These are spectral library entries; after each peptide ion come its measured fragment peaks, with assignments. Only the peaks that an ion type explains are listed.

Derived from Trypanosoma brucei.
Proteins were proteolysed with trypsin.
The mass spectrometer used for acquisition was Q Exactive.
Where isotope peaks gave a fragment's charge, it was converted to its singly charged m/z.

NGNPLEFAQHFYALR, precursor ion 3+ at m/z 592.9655
101.07	86	imm Q
102.06	67	imm E
110.07	207	imm H
120.08	633	imm F
136.08	999	imm Y
172.07	125	b2
175.12	194	y1
269.09	74	b3-NH3
286.11	68	b3
340.19	109	internal PLE
522.31	89	y4
641.33	65	y10²⁺
669.37	187	y5
806.44	302	y6
934.50	78	y7
1005.53	81	y8
1152.59	115	y9
1263.62	97	y10-H2O
1281.62	97	y10
1394.73	142	y11
1491.78	206	y12
ID confidence: very strong, 99%

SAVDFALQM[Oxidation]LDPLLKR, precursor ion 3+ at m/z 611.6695
120.08	379	imm F
131.08	483	a2
159.08	263	b2
175.12	357	y1
258.15	34	b3
313.72	32	y5²⁺
334.14	240	internal DFA
621.85	58	y10²⁺
626.44	999	y5
730.91	66	y12²⁺
937.58	59	y8-CH4SO
1001.59	42	y8
1129.63	47	y9
ID confidence: very strong, 99%

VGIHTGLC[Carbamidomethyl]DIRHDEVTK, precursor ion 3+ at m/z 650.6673
110.07	548	imm H
129.10	383	a2
130.09	202	y1-NH3
147.11	317	y1
171.11	62	internal GI
230.15	73	y2-H2O
239.11	95	internal HT
248.16	255	y2
379.25	99	a4
407.24	89	b4
476.27	81	y4
490.28	68	b5-H2O
522.28	56	internal DIRH
893.44	57	b16-H2O²⁺
935.43	64	b9-H2O
953.45	208	b9
997.54	999	y8
1442.71	348	y12
1474.71	102	b13
1543.75	686	y13
1585.76	66	b14-H2O
1603.77	473	b14
1662.81	305	y14-H2O
1680.81	827	y14
1702.83	228	b15
1775.89	63	y15-H2O
1832.90	74	y16-H2O
1850.91	135	y16
ID confidence: very strong, 99%

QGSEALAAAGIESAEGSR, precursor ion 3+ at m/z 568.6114
102.06	253	imm E
175.12	429	y1
319.17	411	y3
448.21	310	y4
456.17	160	b5-NH3
519.25	379	y5
586.28	217	b6
606.28	999	y6
639.31	116	b7-H2O
657.32	470	b7
717.31	187	y7-H2O
728.36	589	b8
838.40	112	b10-H2O
848.41	162	y8
856.41	261	b10
905.43	483	y9
976.48	143	y10
ID confidence: very strong, 99%

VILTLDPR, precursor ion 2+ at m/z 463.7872
158.09	25	y1-NH3
175.12	152	y1
185.17	395	a2
187.14	112	internal LT-CO
197.13	24	internal LT-H2O
213.16	181	b2
215.14	89	internal LT
255.15	38	y2-NH3
272.17	999	y2
601.33	93	y5
714.42	271	y6
ID confidence: strong, 95%